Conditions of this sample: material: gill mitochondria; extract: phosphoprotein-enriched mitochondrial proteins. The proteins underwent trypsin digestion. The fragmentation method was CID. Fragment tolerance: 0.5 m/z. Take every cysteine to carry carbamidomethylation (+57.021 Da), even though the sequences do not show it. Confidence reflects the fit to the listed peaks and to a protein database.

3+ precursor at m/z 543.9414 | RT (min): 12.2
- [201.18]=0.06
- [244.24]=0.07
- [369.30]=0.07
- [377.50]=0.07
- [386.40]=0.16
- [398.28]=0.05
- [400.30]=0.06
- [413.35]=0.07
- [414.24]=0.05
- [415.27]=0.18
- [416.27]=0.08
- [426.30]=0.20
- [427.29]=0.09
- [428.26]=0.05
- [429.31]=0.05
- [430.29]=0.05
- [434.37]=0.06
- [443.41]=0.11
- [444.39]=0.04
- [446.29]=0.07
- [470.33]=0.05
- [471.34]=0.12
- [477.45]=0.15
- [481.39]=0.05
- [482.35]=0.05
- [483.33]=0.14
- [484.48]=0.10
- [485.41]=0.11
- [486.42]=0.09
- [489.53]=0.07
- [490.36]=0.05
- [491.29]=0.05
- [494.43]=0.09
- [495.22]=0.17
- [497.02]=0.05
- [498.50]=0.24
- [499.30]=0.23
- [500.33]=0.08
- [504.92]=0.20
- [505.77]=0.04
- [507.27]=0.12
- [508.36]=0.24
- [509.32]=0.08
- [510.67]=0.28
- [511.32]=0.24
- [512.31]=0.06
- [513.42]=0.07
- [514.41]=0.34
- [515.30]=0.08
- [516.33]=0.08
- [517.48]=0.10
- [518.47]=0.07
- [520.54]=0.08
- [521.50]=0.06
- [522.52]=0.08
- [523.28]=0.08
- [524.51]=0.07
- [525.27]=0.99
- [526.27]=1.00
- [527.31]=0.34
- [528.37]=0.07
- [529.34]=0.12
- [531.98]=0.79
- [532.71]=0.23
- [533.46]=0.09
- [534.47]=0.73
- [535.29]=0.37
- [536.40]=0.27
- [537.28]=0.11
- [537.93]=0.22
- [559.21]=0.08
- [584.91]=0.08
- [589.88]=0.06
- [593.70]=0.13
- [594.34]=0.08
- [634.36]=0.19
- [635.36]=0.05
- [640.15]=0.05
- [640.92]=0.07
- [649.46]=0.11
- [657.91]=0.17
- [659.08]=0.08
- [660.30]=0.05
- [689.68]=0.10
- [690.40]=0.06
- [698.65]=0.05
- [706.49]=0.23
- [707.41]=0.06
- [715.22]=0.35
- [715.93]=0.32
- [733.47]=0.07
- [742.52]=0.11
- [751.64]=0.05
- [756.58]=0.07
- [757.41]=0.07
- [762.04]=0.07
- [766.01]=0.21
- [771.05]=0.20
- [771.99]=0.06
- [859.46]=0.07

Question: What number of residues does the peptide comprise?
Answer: Length: 15 residues.

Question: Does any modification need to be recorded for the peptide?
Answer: None to report.

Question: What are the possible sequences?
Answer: VTDKDGNEHTVTVSK, probability 99%

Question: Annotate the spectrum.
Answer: y13^2+ 715.22, y14^2+ 766.01, b4-H2O 426.30, y6 634.36, y12^2+ 657.91, y7^2+ 386.40, y11^2+ 593.70, b14^2+ 742.52, b5 559.21, b8 859.46, b2 201.18, y4 434.37, y6 13C 635.36